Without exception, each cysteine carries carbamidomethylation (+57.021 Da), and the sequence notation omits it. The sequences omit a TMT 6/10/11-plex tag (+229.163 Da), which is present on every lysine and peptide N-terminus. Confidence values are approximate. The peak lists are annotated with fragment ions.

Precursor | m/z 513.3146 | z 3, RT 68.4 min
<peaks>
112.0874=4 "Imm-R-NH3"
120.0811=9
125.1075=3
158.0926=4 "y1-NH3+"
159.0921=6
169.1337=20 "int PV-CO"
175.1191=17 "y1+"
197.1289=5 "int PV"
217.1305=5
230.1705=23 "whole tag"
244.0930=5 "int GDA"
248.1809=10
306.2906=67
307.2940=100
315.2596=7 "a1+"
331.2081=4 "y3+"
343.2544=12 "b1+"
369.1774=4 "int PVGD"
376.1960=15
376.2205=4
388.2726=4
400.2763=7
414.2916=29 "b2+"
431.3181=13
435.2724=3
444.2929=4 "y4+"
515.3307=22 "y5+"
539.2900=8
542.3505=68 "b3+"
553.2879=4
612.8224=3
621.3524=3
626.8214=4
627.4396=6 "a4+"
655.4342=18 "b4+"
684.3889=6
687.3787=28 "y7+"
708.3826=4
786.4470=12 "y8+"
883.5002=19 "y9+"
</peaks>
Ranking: {"IAQIPVGDALVGR": "99%"}
Elemental formula: C66[13C]4H121N18[15N]O19; Intensity explained: 53%; Backbone bonds with an ion: 10 of 12; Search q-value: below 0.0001; Measured neutral mass: 1536.922 Da; Residues the ladder does not order: G7-D8, V11-G12

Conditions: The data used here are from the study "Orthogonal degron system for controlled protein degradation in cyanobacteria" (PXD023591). The analysed material came from Synechococcus elongatus PCC 7942 = FACHB-805. The sample: strain: PCC 7942; method: TMT labelling, nanoLC-MS/MS Q Exactive HF-X, HCD DDA; mixed conditions: uninduced, 2 h induced, 4 h induced degron system (3 replicates each). Protease for the digest: trypsin.